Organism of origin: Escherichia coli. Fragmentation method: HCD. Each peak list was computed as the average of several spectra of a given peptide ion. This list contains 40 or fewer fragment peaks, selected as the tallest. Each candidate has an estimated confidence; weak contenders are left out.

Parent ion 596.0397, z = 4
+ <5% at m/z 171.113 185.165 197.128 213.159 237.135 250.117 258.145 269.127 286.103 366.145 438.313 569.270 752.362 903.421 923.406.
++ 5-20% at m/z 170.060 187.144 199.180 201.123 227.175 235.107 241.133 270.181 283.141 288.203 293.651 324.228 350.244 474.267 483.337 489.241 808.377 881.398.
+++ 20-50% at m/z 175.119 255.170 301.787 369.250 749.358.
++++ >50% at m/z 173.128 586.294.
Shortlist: {"SIGATTHVGVTASSDTFYPGQER": "90%"}
Mods: none
Molecular formula: C102H157N29O37
Explained intensity: 49%
Protein match: Uridine phosphorylase (udp, P12758)
Residues: 146-168
Species: Escherichia coli
Order not shown by the fragments: S1-I2, A4-F17, G20-E22
Ion assignments: [(171.113, "internal-IG"), (173.128, "a2"), (175.119, "y1"), (201.123, "b2"), (237.135, "internal-HV"), (258.145, "b3"), (283.141, "internal-PGQ"), (293.651, "y5^2"), (489.241, "y4"), (569.270, "y5-17"), (586.294, "y5"), (749.358, "y6")]